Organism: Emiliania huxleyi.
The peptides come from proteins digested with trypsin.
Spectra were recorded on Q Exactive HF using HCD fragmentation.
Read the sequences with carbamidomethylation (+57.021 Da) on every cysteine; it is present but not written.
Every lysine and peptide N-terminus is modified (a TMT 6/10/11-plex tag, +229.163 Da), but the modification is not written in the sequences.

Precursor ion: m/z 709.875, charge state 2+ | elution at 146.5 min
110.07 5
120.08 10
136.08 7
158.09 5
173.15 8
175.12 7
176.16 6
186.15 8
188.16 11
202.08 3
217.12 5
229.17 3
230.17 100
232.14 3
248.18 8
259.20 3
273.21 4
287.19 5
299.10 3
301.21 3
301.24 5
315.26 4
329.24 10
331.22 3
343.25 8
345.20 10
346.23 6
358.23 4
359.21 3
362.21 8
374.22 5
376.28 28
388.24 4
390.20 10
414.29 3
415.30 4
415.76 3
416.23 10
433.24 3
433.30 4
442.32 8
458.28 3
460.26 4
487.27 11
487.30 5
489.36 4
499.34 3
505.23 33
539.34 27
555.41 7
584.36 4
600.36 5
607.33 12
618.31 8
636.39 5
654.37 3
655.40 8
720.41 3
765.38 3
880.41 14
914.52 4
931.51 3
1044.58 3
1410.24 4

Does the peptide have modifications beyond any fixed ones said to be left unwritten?
No, there is none to report.

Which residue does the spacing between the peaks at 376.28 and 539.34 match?
They sit 163.06 apart, and that matches tyrosine (Y) (residue mass 163.06).

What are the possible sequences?
CDLFDYK
Assignment confidence: 99%
Close rivals: none

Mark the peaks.
230.17 → cleaved tag
505.23 → b(2)
376.28 → y(1)
539.34 → y(2)
880.41 → b(5)
390.20 → b(1)
120.08 → immonium F
618.31 → b(3)
362.21 → a(1)
136.08 → immonium Y
914.52 → y(5)
654.37 → y(3)
765.38 → b(4)

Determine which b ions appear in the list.
b1, b2, b3, b4 and b5.